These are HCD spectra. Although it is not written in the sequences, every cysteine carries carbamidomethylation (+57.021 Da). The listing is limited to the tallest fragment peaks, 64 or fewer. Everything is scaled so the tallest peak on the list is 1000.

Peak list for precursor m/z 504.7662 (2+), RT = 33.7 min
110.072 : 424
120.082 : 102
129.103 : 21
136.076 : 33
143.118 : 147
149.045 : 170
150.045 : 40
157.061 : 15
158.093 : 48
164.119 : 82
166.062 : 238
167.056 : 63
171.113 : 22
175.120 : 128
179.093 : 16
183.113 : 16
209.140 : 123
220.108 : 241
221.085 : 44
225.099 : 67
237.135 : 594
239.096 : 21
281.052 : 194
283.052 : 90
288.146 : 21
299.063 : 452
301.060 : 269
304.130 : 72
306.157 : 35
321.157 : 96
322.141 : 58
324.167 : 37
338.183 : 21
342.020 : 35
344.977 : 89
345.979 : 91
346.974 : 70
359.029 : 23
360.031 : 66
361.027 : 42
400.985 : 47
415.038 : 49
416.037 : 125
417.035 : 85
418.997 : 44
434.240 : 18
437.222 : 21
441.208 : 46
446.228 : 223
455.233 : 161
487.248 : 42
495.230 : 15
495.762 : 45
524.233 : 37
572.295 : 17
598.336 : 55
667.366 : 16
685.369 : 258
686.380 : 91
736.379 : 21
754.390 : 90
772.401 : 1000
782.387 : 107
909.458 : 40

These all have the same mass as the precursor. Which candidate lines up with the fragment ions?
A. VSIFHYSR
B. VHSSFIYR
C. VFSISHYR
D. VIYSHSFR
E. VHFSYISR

B, VHSSFIYR.

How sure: very strong
Assignments:
mz,ion
175.120,y1
338.183,y2
598.336,y4
685.369,y5
772.401,y6
909.458,y7
455.233,y7 2+
237.135,b2
324.167,b3
158.093,y1-NH3
321.157,y2-NH3
434.240,y3-NH3
754.390,y6-H2O
446.228,y7-H2O 2+
306.157,b3-H2O
209.140,a2
495.762,precursor-H2O 2+
225.099,HS internal
304.130,SSF-H2O internal
322.141,SSF internal
110.072,immonium H
120.082,immonium F
136.076,immonium Y